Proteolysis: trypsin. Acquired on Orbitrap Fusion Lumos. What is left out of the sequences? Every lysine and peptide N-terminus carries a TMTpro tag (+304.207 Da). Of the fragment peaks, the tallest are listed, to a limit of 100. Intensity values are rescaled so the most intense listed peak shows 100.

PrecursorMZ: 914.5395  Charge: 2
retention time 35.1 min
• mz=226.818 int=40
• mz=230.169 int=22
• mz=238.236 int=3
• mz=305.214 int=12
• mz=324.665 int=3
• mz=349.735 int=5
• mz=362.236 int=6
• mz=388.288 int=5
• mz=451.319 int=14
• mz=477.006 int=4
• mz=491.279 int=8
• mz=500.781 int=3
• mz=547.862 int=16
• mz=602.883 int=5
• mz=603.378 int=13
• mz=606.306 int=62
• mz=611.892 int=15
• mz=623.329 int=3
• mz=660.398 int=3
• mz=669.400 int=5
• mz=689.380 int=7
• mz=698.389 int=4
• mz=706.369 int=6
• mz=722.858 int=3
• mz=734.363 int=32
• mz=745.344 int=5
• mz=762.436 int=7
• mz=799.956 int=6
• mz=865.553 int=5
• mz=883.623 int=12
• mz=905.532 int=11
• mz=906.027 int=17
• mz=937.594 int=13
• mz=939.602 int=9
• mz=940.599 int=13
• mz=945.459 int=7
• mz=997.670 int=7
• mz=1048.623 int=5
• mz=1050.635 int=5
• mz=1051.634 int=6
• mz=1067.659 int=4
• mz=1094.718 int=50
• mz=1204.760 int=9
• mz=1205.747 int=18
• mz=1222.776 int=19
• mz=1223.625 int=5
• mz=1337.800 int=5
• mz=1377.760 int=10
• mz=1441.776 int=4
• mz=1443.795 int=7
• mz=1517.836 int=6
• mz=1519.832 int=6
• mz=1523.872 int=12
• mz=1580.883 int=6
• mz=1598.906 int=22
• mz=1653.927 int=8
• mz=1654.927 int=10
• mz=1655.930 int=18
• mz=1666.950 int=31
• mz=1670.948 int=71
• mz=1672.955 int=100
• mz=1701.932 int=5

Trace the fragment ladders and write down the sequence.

The neutral mass is 1827.064 Da for the 2+ precursor at m/z 914.5395.

y-ion series, C-terminus onward, starting at 19.018 (water plus a proton):
y1 451.319: +432.301 = K(+304.21)
y2 883.623: +432.304 = K(+304.21)
y3 997.670: +114.047 = N
y4 1094.718: +97.048 = P
y5 1222.776: +128.058 = Q
y6 1337.800: +115.024 = D
From the end of the y ladder to the whole peptide (MH+): 490.27 = tentatively W, or A + D, or E + G, after taking off the terminal +304.21, order unknown

b series, N-terminal end first, starting from the mass of a proton (1.007):
b1 362.236: +361.229 = G with the terminal +304.21
b2 491.279: +129.043 = E
b3 606.306: +115.027 = D
b4 734.363: +128.057 = Q
b6 945.459: +211.096 = tentatively N + P, order unknown
b7 1377.760: +432.301 = K(+304.21)
Remaining mass between the last b ion and MH+ - H2O: 432.30 = K(+304.21)

The spectrum is assigned to GEDQPNKK, calculated mass 1827.067 Da.

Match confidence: almost certain
Fragment assignments: y(1) +K (451.32), y(2) +K (883.62), y(3) +N (997.67), y(4) +P (1094.72), y(4)++ (547.86), y(5) +Q (1222.78), y(5)++ (611.89), y(6) +D (1337.80), y(6)++ (669.40), b(1) +G (362.24), b(2) +E (491.28), b(3) +D (606.31), b(4) +Q (734.36), b(6) +PN (945.46), b(7) +K (1377.76), b(7)++ (689.38), y(5)-NH3 (1205.75), y(5)-NH3++ (603.38), y(6)-H2O++ (660.40), a(4) (706.37), parent-H2O++ (905.53), parent-NH3++ (906.03), tag ion (305.21)